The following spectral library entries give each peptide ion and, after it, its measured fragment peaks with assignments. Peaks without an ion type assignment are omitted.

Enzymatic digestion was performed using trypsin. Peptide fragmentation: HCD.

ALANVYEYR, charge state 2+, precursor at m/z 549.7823
m=136.076 h=33 "imm(Y)"; m=157.133 h=97 "a2"; m=158.093 h=9 "y1-NH3"; m=175.119 h=35 "y1"; m=185.128 h=64 "b2"
m=186.087 h=19 "internal AN"; m=186.125 h=10 "internal NV-CO"; m=214.119 h=8 "internal NV"; m=256.166 h=8 "b3"; m=321.157 h=8 "y2-NH3"
m=338.182 h=37 "y2"; m=467.225 h=17 "y3"; m=630.287 h=75 "y4"; m=729.359 h=33 "y5"; m=843.399 h=45 "y6"
m=897.410 h=12 "y7-NH3"; m=914.435 h=100 "y7"
How sure: 99%